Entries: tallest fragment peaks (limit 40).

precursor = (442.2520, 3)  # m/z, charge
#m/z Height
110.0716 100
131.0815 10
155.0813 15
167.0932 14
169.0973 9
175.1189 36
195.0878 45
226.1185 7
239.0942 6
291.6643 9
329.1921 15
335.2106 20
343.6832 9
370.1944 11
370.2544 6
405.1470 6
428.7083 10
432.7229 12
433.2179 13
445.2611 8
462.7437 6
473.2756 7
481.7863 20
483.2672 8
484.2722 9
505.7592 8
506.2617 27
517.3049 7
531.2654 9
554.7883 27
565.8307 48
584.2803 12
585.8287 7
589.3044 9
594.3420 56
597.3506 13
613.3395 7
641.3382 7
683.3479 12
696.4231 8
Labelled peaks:
175.1189 → y1 +R
445.2611 → y4 +GGR
291.6643 → y5 2+ +H
481.7863 → y9 2+
517.3049 → y10 2+ +A
565.8307 → y11 2+ +P
594.3420 → y12 2+ +G
195.0878 → b2 +HG
531.2654 → b6
473.2756 → y9-NH3 2+
585.8287 → y12-NH3 2+
167.0932 → a2
155.0813 → internal GP
169.0973 → internal PA
226.1185 → internal GPA
110.0716 → imm(H)
Ranked matches:
* HGPAPALVHGGRR 90%
Calculated monoisotopic mass: 1323.7272 Da; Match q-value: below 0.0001; Source protein: (2,3-dihydroxybenzoyl)adenylate synthase (2, 3-dihydroxybenzoate-AMP ligase Dihydroxybenzoic acid-activating enzyme) (FRAAL4648, Q0RGU6); Protein positions: 38-50; Protein's organism: Frankia alni; Precursor neutral mass: 1323.734 Da; Residues whose order the peaks leave open: P5-A6, L7-V8, G10-R12

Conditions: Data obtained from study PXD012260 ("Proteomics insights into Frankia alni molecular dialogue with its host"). Sample species: Frankia alni ACN14a. Sample conditions: strain: ACN14a. The protein sample was treated with trypsin for digestion. These spectra were measured on Q Exactive.